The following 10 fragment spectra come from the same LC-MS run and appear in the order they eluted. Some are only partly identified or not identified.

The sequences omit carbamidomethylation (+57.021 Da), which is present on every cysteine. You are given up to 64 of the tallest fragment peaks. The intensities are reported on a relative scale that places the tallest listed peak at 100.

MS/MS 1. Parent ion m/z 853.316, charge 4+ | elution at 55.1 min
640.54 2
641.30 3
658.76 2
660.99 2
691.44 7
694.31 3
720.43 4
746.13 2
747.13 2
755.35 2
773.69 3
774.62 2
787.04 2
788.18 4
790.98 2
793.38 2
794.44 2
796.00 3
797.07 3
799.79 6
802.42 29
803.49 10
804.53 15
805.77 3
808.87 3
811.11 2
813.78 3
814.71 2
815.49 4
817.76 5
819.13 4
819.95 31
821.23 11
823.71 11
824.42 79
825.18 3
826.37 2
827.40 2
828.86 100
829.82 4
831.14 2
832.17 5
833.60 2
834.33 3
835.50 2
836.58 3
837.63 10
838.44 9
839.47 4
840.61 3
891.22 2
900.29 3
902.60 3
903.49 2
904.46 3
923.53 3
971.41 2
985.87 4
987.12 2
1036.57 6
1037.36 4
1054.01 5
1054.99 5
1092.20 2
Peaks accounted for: b6 at 641.30; y14++ at 802.42; y21+++ at 823.71; p-H3PO4++++ at 828.86; y15++ at 837.63
Proposed sequence: TPTPLMANDS[Phospho]TETS[Phospho]EAGEEEEDHEGDSENK at M+1 - very low, 15%; or TPTPLMANDS[Phospho]TETSEAGEEEEDHEGDS[Phospho]ENK at M+1 - very low, 10%; or T[Phospho]PTPLMANDSTETS[Phospho]EAGEEEEDHEGDSENK at M+1 - very low, 10%; or TPT[Phospho]PLMANDSTETS[Phospho]EAGEEEEDHEGDSENK at M+1 - very low, 5%; or something else - low, 60%

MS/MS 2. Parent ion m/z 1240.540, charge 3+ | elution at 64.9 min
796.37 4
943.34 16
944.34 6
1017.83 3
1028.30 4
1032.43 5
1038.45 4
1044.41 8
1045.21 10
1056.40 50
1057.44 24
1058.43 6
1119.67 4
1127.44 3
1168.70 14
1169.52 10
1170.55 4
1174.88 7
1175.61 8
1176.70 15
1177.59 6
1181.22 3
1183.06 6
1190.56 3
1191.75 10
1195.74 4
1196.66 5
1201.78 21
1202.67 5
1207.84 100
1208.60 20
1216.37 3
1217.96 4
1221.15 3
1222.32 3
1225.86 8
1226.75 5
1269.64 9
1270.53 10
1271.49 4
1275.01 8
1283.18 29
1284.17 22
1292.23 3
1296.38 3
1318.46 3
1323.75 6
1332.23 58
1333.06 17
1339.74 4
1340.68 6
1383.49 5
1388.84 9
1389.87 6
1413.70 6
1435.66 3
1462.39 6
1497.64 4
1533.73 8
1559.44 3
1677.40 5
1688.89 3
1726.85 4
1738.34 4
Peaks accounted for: b7 at 796.37; b8 at 943.34; b8 isotope at 944.34; y17-H3PO4++ at 1032.43; b9-H2O at 1038.45; b18-H3PO4++ at 1044.41; b9 at 1056.40; b9 isotope at 1057.44; y19-H3PO4++ at 1119.67; y19++ at 1168.70; b20-H3PO4++ at 1176.70; b30+++ at 1191.75; p-H3PO4+++ at 1207.84; y11 at 1269.64; y22-H3PO4++ at 1283.18; y22++ at 1332.23; y23-H3PO4++ at 1339.74; b12 at 1383.49; y23++ at 1388.84; y13-H3PO4 at 1435.66; y24++ at 1462.39; y25++ at 1497.64; y13 at 1533.73
Proposed sequence: LHESEEAFIPDDSSQYRT[Phospho]PS[Phospho]PGEQQQVQEVK at M+1 - low, 50%; or LHESEEAFIPDDS[Phospho]SQYRTPS[Phospho]PGEQQQVQEVK at M+1 - very low, 15%; or LHESEEAFIPDDSS[Phospho]QYRTPS[Phospho]PGEQQQVQEVK at M+1 - very low, 15%; or something else - very low, 20%

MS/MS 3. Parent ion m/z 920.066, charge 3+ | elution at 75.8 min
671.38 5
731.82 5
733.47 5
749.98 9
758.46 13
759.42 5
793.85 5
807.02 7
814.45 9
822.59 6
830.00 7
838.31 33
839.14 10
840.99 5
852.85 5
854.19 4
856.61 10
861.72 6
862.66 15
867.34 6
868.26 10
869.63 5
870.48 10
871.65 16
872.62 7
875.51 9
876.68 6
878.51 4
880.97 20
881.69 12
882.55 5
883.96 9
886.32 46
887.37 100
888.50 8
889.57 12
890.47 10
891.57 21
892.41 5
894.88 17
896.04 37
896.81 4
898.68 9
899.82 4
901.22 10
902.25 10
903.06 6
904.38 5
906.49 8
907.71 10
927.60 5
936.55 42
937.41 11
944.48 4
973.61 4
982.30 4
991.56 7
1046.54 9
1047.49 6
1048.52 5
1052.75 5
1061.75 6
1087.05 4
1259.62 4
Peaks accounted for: y6 at 671.38; y13++ at 749.98; y7 at 758.46; y7 isotope at 759.42; b16-H2O++ at 875.51; b9 at 886.32; p-H3PO4+++ at 887.37; y8 at 889.57; y16++ at 936.55; b12 at 1259.62
Proposed sequence: GPPEGSETMPYIDES[Phospho]PTMSPQLSAR at M+1 - low, 60%; or GPPEGSETMPYIDESPTMS[Phospho]PQLSAR at M+1 - very low, 25%; or something else - very low, 15%

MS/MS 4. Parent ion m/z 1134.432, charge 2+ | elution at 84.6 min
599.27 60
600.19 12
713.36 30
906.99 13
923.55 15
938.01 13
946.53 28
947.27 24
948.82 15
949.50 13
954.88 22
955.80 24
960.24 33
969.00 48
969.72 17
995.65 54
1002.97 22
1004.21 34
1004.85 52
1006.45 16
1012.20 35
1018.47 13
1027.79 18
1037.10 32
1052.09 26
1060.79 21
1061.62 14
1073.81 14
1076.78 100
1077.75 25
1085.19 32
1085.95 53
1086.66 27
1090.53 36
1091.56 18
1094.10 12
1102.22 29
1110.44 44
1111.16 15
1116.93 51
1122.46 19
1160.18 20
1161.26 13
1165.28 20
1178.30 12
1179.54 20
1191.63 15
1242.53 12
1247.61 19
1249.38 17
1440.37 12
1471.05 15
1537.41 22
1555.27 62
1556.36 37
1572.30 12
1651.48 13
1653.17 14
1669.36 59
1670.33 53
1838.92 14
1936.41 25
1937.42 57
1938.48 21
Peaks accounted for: y6 at 599.27; y6 isotope at 600.19; y7 at 713.36; y9 at 923.55; p-H3PO4++ at 1085.19; y10 at 1090.53; y10 isotope at 1091.56; b12-H2O at 1160.18; b12 at 1178.30; y11 at 1191.63; b15-H2O at 1537.41; b15 at 1555.27; b15 isotope at 1556.36; b16-H2O at 1651.48; b16 at 1669.36; b16 isotope at 1670.33; b19 at 1936.41
Proposed sequence: EAAGGNDS[Phospho]S[Phospho]GATS[Phospho]PINPAVALE - moderate, 75%; or something else - very low, 25%

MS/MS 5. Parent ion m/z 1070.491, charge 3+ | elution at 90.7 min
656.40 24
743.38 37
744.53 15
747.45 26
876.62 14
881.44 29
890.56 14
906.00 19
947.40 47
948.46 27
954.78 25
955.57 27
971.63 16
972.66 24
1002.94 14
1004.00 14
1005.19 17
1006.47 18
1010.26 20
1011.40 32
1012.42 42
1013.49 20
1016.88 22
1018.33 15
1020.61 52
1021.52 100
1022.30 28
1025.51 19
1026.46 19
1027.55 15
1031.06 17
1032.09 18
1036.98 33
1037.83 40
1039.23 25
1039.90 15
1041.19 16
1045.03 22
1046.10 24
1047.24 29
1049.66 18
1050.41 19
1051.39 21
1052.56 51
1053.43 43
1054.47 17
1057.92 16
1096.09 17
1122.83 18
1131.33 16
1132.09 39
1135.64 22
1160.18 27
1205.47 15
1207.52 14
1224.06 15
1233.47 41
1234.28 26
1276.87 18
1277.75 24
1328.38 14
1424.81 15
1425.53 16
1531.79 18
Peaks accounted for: y6 at 656.40; y7 at 743.38; y7 isotope at 744.53; y8 or b18-H3PO4++ at 890.56; y9 at 947.40; y9 isotope at 948.46; b11 at 1006.47; p-H3PO4+++ at 1037.83; b21-H3PO4++ at 1047.24; b21++ at 1096.09; b12 at 1135.64; b23++ at 1160.18; b24++ at 1233.47; b26-H3PO4++ or b25++ at 1276.87; b28++ at 1424.81; b30++ at 1531.79
Proposed sequence: SAPPAGDEPLAETES[Phospho]ESEAELAGFSPVVDVK at M+1 - very low, 35%; or SAPPAGDEPLAETESES[Phospho]EAELAGFSPVVDVK at M+1 - very low, 25%; or SAPPAGDEPLAET[Phospho]ESESEAELAGFSPVVDVK at M+1 - very low, 20%; or S[Phospho]APPAGDEPLAETESESEAELAGFSPVVDVK at M+1 - very low, 5%

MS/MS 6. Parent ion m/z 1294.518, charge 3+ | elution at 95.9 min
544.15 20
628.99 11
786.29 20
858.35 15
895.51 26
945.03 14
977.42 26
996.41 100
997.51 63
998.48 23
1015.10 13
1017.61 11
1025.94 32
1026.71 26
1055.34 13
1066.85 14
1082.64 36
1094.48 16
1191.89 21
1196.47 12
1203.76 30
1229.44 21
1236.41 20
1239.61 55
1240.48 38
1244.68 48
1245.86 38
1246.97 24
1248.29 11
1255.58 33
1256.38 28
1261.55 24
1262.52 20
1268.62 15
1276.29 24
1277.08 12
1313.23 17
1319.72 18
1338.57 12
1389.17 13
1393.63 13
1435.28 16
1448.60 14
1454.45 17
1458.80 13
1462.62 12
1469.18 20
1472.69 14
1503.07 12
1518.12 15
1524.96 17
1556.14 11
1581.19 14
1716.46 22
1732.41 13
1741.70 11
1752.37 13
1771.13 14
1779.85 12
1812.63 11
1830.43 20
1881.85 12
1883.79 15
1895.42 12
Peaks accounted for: y5 at 544.15; y7 at 786.29; y16-H3PO4++ at 895.51; y9 at 996.41; y9 isotope at 997.51; y17++ at 1025.94; y18++ at 1082.64; b21++ at 1248.29; y22-H3PO4++ at 1255.58; b24-H3PO4++ at 1393.63; y25++ at 1462.62; b15 at 1716.46; y29++ at 1741.70; y15-H2O at 1812.63
Proposed sequence: DNPAFS[Phospho]MLNDSDDDVIYGS[Phospho]DYEEMPLQNGQAIR at M+2 - low, 55%; or DNPAFSMLNDS[Phospho]DDDVIYGS[Phospho]DYEEMPLQNGQAIR at M+2 - very low, 10%; or DNPAFSMLN[Deamidated]DS[Phospho]DDDVIYGS[Phospho]DYEEMPLQNGQAIR at M+1 - very low, 5%; or something else - very low, 30%

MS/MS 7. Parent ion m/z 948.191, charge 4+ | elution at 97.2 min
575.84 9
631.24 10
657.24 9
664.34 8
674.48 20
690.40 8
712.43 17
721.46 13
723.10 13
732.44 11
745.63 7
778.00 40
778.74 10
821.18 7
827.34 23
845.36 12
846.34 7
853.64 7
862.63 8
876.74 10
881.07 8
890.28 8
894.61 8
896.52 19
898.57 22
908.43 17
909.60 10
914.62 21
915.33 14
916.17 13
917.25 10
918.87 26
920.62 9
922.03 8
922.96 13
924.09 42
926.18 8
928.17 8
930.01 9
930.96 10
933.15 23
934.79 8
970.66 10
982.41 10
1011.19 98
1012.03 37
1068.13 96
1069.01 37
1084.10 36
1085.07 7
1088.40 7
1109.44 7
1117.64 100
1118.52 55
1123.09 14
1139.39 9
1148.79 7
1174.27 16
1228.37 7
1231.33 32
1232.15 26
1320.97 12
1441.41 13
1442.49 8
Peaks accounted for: b5 at 631.24; y18+++ at 674.48; y13++ at 732.44; y20+++ at 745.63; b13++ at 778.00; y22+++ at 821.18; b7-H2O or b14++ at 827.34; b7 at 845.36; b7 isotope at 846.34; y15++ at 853.64; b8-NH3 at 915.33; b16-H2O++ at 924.09; b16++ at 933.15; y18++ at 1011.19; y19++ at 1068.13; y20++ at 1117.64; y21++ at 1174.27; b10 at 1228.37; y22++ at 1231.33; b12 at 1441.41; b12 isotope at 1442.49
Proposed sequence: ELEQMDVSS[Phospho]EVNIVNPFALEPTTLDNEDSDTKK at M+2 - low, 50%; or ELEQMDVS[Phospho]SEVNIVNPFALEPTTLDNEDSDTKK at M+2 - very low, 35%; or something else - very low, 15%

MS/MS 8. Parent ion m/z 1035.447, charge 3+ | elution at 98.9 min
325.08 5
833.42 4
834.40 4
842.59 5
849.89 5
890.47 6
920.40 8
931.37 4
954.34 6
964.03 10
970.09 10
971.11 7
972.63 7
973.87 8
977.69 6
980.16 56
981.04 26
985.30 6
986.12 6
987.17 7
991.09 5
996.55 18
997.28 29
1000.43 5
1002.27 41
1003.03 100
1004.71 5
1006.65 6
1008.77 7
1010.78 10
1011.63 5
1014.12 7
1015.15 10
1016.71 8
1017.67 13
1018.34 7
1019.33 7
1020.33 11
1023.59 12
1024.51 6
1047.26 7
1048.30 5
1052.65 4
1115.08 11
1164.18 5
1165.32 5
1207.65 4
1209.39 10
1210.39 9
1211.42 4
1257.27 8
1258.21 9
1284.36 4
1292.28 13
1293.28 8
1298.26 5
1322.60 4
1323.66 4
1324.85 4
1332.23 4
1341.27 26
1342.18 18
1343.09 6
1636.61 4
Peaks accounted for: b4-H3PO4 at 325.08; b9 at 834.40; b17-H3PO4++ at 842.59; y15++ at 931.37; y16++ at 980.16; p-H3PO4+++ at 1002.27; y8 at 1023.59; y8 isotope at 1024.51; b12-H3PO4 at 1047.26; b12-H3PO4 isotope at 1048.30; y20-H3PO4++ at 1115.08; y20++ at 1164.18; y10 at 1209.39; y10 isotope at 1210.39; y22++ at 1257.27; y24-H3PO4++ at 1292.28; y11 at 1322.60; y11 isotope at 1323.66; y24-H2O++ at 1332.23; y24++ at 1341.27
Proposed sequence: S[Phospho]PGTPAGEGSGS[Phospho]PPKWQIGEQEFEALMR at M+1 - moderate, 65%; or SPGT[Phospho]PAGEGSGS[Phospho]PPKWQIGEQEFEALMR at M+1 - very low, 20%; or S[Phospho]PGTPAGEGS[Phospho]GSPPKWQIGEQEFEALMR at M+1 - very low, 10%

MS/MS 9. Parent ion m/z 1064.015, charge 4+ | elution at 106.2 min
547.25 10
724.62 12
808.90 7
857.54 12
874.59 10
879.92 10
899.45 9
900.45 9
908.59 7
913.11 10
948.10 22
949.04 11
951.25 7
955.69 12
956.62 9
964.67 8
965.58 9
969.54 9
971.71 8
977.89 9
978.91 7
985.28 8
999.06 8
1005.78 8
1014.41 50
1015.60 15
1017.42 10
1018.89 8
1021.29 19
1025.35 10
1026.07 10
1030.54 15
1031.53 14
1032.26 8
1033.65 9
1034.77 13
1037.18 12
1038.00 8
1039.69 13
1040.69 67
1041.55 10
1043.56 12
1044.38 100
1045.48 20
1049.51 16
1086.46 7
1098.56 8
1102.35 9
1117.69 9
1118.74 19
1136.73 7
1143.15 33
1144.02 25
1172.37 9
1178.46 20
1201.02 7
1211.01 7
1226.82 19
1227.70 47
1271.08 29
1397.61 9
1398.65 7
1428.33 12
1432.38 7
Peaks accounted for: y14++ at 724.62; y9 at 899.45; y18++ at 955.69; b9 at 969.54; p-H3PO4++++ at 1039.69; y21++ at 1143.15; b22++ at 1172.37; y22++ or y23-H3PO4++ at 1178.46; y24++ or b25-H3PO4++ at 1271.08; b13 at 1397.61; b13 isotope at 1398.65; y27++ at 1428.33
Proposed sequence: VECTPTPIAPSMLPAFSPAPPT[Phospho]PPTS[Phospho]PPCPPVVLSAAIAR at M+1 - low, 50%; or VECTPTPIAPSMLPAFSPAPPT[Phospho]PPTSPPCPPVVLS[Phospho]AAIAR at M+1 - very low, 10%; or VECTPTPIAPSMLPAFSPAPPTPPTS[Phospho]PPCPPVVLS[Phospho]AAIAR at M+1 - very low, 5%; or VECTPTPIAPSMLPAFSPAPPT[Phospho]PPT[Phospho]SPPCPPVVLSAAIAR at M+1 - very low, 5%; or something else - very low, 30%

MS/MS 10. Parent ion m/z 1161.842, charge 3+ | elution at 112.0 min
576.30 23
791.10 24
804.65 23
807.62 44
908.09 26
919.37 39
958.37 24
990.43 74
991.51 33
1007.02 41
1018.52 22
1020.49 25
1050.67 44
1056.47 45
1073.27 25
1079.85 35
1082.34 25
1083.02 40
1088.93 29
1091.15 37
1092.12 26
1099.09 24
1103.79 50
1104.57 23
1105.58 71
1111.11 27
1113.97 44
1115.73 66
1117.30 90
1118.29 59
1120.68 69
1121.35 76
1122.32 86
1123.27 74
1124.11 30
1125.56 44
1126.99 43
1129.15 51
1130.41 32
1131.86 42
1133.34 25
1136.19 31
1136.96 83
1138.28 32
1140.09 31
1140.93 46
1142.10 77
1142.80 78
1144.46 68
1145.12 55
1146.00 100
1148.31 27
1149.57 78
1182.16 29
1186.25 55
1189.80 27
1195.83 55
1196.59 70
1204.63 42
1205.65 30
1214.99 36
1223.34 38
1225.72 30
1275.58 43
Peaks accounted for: y6 at 576.30; y8 at 804.65; y16++ at 807.62; y9 at 919.37; a8 at 958.37; y10 at 990.43; y10 isotope at 991.51; y11 at 1103.79; y21++ at 1121.35; p-H3PO4+++ at 1129.15; b10 at 1130.41; b20++ at 1140.93; b21-H3PO4++ at 1142.10; b21-H2O++ at 1182.16; y12 at 1204.63; y12 isotope at 1205.65; y13 at 1275.58
Proposed sequence: HLSNVS[Phospho]S[Phospho]TGSIDMVDS[Phospho]PQLATLADEVSASLAK - very low, 10%; or HLS[Phospho]NVSS[Phospho]TGSIDMVDS[Phospho]PQLATLADEVSASLAK - very low, 10%; or HLS[Phospho]NVS[Phospho]STGSIDMVDS[Phospho]PQLATLADEVSASLAK - very low, 10%; or HLSNVS[Phospho]STGS[Phospho]IDMVDS[Phospho]PQLATLADEVSASLAK - very low, 5%; or something else - moderate, 65%

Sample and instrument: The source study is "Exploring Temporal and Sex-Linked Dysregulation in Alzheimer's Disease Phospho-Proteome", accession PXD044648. Sample species: Mus musculus. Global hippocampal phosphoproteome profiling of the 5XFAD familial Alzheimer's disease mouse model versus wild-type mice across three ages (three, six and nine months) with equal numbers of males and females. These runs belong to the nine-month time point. Hippocampus lysed in 2% SDS with protease/phosphatase inhibitors, FASP digestion with LysC/trypsin, C18 desalting, TiO2 phosphopeptide enrichment; 300 ng injected, randomized; NanoAcquity UPLC with Orbitrap Elite LC-MS/MS. Sample details: material: hippocampus; time: 9 months of age; extract: TiO2-enriched phosphopeptides. The protease here was trypsin. Instrument and fragmentation method: LTQ Orbitrap Elite, CID. Low-resolution MS/MS; allow 0.5 m/z on fragment masses.